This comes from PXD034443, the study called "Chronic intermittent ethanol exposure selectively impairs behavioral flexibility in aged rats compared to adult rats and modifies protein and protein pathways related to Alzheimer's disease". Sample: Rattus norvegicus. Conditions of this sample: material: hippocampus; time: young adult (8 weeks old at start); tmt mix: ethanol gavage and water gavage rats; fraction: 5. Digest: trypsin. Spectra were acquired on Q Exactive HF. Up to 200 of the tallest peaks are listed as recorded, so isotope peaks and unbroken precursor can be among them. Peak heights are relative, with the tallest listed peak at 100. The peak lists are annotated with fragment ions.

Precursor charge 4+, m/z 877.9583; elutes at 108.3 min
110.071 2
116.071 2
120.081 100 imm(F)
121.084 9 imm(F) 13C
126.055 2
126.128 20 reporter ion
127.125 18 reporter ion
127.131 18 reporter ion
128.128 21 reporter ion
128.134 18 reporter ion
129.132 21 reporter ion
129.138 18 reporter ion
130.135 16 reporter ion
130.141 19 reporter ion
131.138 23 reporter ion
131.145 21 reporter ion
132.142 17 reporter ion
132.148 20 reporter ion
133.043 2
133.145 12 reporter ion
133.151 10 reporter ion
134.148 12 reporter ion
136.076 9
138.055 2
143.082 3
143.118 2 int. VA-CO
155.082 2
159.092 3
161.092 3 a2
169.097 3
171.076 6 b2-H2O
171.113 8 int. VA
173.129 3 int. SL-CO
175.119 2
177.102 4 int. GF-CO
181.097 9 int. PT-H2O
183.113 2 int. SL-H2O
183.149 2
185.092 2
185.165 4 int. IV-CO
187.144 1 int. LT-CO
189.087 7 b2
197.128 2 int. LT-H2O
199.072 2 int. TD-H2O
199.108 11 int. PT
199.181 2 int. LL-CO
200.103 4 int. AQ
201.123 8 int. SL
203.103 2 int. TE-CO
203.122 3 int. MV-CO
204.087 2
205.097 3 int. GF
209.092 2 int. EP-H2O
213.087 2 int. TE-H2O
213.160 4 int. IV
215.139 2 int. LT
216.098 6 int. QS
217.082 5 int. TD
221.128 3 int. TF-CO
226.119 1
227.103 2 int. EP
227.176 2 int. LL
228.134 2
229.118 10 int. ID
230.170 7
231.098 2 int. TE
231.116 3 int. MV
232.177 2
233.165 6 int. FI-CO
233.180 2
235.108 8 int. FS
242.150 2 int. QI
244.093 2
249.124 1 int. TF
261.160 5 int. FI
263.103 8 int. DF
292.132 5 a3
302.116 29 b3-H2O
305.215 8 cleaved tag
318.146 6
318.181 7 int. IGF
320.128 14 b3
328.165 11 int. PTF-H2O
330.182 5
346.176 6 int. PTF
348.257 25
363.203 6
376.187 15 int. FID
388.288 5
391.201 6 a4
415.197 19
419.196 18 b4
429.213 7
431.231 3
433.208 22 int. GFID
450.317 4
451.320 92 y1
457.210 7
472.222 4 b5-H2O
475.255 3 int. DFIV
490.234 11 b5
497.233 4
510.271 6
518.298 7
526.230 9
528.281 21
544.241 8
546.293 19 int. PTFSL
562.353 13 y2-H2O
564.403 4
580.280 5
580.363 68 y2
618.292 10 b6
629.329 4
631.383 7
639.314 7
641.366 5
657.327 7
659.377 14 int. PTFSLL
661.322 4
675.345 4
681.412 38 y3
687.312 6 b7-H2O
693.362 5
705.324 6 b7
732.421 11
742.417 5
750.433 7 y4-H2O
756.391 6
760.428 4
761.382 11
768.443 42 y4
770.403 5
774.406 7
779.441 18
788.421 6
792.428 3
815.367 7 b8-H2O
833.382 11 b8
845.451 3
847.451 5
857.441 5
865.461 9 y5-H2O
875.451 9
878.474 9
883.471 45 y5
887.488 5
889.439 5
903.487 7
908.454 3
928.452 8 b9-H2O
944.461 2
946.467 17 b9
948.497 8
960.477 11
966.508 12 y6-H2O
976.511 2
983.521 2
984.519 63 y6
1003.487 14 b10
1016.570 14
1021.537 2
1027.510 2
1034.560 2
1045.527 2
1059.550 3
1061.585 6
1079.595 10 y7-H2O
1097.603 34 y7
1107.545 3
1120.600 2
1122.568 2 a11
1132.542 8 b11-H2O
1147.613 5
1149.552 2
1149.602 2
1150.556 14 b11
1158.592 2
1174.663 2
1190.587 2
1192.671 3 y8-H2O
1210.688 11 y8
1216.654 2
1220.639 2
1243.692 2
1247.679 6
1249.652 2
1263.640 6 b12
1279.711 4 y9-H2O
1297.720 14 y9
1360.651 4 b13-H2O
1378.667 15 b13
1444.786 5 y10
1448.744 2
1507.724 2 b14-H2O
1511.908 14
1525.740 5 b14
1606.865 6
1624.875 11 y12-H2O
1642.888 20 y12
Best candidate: STMVAQSQIGFIDFIVEPTFSLLTDSTEK(tmtpro)
Confidence: 99%
Elemental formula: C152[13C]7H251N33[15N]2O51S | Calculated mass: 3507.8019 Da | Precursor mass error: +0.6 ppm | Matched intensity: 74% | Precursor neutral mass: 3507.804 Da | Stretches of unproven order: S1-T2, I15-E17, P18-T19